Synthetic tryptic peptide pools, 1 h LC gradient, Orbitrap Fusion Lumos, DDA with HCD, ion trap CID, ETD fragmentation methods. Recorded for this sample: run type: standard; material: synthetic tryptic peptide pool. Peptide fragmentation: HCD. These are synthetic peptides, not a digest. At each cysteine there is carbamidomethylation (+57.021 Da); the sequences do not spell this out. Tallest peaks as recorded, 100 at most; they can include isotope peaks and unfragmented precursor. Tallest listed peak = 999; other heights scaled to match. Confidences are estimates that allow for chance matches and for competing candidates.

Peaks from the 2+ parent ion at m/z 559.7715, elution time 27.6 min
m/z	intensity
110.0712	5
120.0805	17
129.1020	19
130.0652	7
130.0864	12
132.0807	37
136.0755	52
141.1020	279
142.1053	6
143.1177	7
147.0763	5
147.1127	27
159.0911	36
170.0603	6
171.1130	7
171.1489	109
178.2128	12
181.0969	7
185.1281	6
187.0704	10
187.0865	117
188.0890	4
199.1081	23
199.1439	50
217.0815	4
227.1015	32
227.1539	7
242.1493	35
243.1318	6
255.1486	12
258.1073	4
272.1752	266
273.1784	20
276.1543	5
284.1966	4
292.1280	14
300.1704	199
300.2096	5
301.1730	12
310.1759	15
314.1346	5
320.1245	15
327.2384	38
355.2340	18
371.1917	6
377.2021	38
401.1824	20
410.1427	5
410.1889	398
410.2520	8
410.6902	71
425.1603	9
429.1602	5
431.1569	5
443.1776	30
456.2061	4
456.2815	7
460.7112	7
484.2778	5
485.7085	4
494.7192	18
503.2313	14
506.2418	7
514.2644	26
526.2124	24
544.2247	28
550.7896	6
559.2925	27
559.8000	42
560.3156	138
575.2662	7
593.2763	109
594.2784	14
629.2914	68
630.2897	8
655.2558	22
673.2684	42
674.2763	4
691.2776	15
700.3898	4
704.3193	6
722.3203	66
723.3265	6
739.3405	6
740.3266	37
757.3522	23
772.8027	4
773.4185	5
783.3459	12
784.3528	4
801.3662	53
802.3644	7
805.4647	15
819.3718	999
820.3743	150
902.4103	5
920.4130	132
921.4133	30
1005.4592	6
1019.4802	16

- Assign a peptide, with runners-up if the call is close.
  LWPESETEK - 0.99

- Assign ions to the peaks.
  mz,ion
147.11,y1
276.15,y2
377.20,y3
506.24,y4
593.28,y5
722.32,y6
819.37,y7
410.19,y7²⁺
1005.46,y8
503.23,y8²⁺
300.17,b2
129.10,y1-H2O
130.09,y1-NH3
575.27,y5-H2O
801.37,y7-H2O
401.18,y7-H2O²⁺
494.72,y8-NH3²⁺
272.18,a2
199.11,int(PE-CO)
217.08,int(ES)
227.10,int(PE)
314.13,int(PES)
443.18,int(PESE)
544.22,int(PESET)
673.27,int(PESETE)
159.09,imm(W)
273.18,a2 13C
301.17,b2 13C
410.69,y7²⁺ 13C
594.28,y5 13C
674.28,int(PESETE) 13C
723.33,y6 13C
802.36,y7-H2O 13C
820.37,y7 13C